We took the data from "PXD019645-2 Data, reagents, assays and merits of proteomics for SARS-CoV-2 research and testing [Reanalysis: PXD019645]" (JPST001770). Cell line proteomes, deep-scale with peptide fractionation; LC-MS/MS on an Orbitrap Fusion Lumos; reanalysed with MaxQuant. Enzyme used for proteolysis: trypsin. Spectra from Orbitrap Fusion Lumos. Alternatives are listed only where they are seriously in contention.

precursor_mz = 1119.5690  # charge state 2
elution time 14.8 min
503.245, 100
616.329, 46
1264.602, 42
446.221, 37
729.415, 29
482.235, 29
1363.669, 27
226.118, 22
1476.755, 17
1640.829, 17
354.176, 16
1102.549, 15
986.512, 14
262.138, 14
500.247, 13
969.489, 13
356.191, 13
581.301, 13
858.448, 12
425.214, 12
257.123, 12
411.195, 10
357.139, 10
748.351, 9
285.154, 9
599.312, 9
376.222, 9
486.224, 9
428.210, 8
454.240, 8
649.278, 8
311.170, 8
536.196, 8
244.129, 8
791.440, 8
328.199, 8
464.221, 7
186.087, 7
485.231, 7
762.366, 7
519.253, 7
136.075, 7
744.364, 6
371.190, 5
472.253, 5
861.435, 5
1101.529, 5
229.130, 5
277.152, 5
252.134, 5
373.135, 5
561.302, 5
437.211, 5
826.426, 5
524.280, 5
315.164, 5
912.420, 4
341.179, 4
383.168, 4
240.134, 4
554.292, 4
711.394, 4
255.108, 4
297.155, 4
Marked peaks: [(136.075, "Imm-Y"), (186.087, "internal AGG"), (226.118, "b3-H2O"), (244.129, "b3"), (257.123, "internal AGGA"), (262.138, "y2"), (277.152, "internal YL"), (285.154, "internal VAGG"), (297.155, "b4-H2O"), (315.164, "b4"), (354.176, "b5-H2O"), (357.139, "internal GPSD"), (371.190, "internal QEL"), (373.135, "internal DQE"), (376.222, "internal VYL"), (411.195, "b6-H2O"), (428.210, "y4-H2O"), (446.221, "y4"), (472.253, "a7"), (482.235, "b7-H2O"), (485.231, "y5-H2O"), (486.224, "y5-NH3"), (500.247, "b7"), (503.245, "y5"), (536.196, "internal YDQE"), (581.301, "b8-H2O"), (599.312, "b8"), (616.329, "y6"), (711.394, "y7-H2O"), (729.415, "y7"), (744.364, "b9-H2O"), (762.366, "b9"), (858.448, "y8"), (861.435, "y15-NH3²⁺"), (969.489, "y9-NH3"), (986.512, "y9"), (1101.529, "y10"), (1264.602, "y11"), (1363.669, "y12"), (1476.755, "y13")]
Match: GSVAGGAVYLVYDQELLGPSDK
Confidence: 99%
Elemental formula: C100H156N24O34; Monoisotopic mass: 2237.1216 Da; Precursor mass error: +0.8 ppm; Explained intensity: 78%; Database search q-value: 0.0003; Observed mass: 2237.123 Da; Stretches of unproven order: G1-V3, G5-A7, P19-S20, D21-K22